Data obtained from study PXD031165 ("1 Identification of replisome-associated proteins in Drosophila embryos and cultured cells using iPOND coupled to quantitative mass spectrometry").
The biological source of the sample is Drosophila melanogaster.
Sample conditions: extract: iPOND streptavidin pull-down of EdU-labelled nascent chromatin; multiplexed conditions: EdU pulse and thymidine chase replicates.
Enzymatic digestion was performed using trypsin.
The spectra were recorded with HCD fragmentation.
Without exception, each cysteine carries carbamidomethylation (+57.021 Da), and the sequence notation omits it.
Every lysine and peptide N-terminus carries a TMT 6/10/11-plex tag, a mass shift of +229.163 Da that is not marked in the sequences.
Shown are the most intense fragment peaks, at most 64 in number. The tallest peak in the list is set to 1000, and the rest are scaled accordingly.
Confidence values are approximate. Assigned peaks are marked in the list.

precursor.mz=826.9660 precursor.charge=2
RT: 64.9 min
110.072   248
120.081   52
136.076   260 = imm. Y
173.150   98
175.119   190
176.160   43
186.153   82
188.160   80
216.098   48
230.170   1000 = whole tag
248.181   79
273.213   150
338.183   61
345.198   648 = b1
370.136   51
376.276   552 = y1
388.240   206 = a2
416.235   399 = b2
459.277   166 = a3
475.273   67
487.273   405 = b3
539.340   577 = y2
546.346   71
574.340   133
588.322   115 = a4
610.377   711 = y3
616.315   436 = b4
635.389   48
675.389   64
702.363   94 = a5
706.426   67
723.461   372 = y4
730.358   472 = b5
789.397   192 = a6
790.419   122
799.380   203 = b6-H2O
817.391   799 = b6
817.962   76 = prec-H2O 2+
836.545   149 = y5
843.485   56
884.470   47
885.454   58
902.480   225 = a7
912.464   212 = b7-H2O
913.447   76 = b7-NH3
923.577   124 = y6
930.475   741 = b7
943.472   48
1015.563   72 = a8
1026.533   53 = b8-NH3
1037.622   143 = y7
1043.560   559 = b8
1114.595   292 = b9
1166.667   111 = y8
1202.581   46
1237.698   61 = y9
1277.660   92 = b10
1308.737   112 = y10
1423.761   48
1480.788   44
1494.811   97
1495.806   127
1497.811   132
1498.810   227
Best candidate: DAAENSLIAYK (very high)
Molecular formula: C68[13C]8H123N15[15N]2O23; Intensity explained: 80%; Bonds covered: 10 of 10; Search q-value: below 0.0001; Precursor neutral mass: 1651.917 Da; Stretches of unproven order: none